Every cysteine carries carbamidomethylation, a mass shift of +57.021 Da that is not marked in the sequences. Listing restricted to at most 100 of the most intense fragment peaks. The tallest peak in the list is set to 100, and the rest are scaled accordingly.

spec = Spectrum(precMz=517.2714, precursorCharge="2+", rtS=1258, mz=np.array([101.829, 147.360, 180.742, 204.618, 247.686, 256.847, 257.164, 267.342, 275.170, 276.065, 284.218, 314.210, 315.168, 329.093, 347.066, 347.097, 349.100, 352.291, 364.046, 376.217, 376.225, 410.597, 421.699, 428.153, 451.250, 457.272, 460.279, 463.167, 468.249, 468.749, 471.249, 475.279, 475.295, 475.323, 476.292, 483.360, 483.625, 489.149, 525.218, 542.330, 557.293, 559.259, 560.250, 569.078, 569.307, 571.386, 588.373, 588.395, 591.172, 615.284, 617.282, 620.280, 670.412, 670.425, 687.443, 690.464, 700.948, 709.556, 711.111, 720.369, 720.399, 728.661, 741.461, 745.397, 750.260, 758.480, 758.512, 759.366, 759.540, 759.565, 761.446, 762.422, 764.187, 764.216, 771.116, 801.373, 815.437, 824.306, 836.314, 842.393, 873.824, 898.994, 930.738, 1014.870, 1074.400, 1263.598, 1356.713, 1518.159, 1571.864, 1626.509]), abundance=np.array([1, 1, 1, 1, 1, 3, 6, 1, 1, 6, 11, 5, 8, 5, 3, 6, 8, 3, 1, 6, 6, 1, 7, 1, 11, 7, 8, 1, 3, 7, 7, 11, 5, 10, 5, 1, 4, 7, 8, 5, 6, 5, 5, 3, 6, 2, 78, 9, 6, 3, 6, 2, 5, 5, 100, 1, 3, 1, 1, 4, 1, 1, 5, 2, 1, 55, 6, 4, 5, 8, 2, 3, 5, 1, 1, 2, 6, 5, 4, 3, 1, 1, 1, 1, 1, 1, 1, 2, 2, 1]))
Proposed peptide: DCAVIVTQK (near certain, 99%)
Mods: only the fixed ones | Molecular formula: C43H76N12O15S | Theoretical neutral mass: 1032.5274 Da | Bond coverage: 6 of 8 | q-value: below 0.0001 | Protein: Proteasome subunit alpha type-6 (PSMA6, P60900) | Location: 46-54
Matched peaks:
y6 687.443
y5 588.373
y7 758.480
y8-NH3(2+) 451.250
y4-H2O 457.272
b3 347.097
b2 276.065
y3 376.217
y6-NH3 670.412
b5 559.259
y4 475.295
b3-H2O 329.093
internal IVT 314.210
y7-NH3 741.461
b7 759.366
b4-H2O 428.153
y2 275.170

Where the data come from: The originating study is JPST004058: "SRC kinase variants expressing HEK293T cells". The sample was sourced from Homo sapiens. Conditions of this sample: strain: HEK293T; material: cell lysate; extract: TiO2 phosphopeptide enrichment. The digestion used trypsin.